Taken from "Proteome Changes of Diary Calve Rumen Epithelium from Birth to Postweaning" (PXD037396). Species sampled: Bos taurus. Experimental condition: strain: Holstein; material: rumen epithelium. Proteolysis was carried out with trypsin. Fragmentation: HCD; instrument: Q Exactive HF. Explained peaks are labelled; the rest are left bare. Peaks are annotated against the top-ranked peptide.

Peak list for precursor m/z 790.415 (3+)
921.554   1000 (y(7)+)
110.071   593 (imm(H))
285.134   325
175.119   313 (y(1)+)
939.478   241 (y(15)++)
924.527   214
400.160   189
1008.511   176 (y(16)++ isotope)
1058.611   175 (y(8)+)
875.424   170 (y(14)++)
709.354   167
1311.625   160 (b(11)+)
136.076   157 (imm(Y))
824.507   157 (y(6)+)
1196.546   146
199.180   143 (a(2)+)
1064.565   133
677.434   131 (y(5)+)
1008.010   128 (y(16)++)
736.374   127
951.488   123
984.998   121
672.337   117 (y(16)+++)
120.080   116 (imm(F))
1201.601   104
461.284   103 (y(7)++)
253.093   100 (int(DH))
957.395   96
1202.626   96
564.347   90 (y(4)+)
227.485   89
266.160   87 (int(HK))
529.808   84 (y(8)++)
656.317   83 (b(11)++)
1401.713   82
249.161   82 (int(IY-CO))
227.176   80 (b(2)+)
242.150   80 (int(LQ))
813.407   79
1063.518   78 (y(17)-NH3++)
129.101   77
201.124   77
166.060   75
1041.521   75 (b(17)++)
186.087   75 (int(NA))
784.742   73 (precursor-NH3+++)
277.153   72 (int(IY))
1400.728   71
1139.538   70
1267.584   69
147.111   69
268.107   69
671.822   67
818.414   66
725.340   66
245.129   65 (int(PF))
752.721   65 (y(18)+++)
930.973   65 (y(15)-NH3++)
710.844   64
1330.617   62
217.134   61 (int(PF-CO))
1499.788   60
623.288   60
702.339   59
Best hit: ILQHKDEFNADHPFIYIIR (99%)
Matched intensity: 62%
Source protein: Serpin B5 (SERPINB5, A0A3Q1NF64)
Taxon: Bos taurus
Neutral mass: 2368.223 Da
Order not shown by the fragments: D6-D11, Y16-I17
Probably mixed in: FHDPDSAVVAQHLTNTVFVDR/3 at m/z 790.06, with b(2)+ 285.134, b(3)+ 400.160, y(8)+ 951.488, y(9)+ 1064.565, y(12)+ 1400.728, y(13)+ 1499.788